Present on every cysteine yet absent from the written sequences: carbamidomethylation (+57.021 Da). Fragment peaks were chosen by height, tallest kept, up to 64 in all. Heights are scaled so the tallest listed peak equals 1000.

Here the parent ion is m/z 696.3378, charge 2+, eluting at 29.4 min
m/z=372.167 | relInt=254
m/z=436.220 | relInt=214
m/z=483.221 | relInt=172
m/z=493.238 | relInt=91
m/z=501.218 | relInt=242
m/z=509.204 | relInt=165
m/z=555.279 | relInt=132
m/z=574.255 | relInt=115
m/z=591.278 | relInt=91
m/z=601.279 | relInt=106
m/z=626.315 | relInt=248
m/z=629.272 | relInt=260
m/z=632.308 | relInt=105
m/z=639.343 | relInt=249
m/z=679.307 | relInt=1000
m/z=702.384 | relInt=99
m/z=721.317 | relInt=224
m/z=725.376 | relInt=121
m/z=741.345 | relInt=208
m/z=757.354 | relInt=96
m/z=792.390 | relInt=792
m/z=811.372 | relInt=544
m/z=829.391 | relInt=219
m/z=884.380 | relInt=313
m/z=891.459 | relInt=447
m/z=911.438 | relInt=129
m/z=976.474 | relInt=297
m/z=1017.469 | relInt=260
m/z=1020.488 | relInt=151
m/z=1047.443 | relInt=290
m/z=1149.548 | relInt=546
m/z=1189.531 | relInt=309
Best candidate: EIEEVIGLDCSK
Posterior probability: 90%
Runners-up: none
Modifications: only the fixed ones
Formula: C58H98N14O23S
Theoretical neutral mass: 1390.6650 Da
Share of listed intensity explained: 38%
Backbone bonds with an ion: 5 of 11
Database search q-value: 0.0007
Peak annotations:
ion	m/z
y4	509.204
y6 +GL	679.307
y7 +I	792.390
y8 +V	891.459
y10 +EE	1149.548
b4	501.218

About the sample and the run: Origin (species): Arabidopsis thaliana. Sample details: material: rosette leaf, StrepTactin affinity eluate. The sample was digested using trypsin. MS/MS acquired on Q Exactive.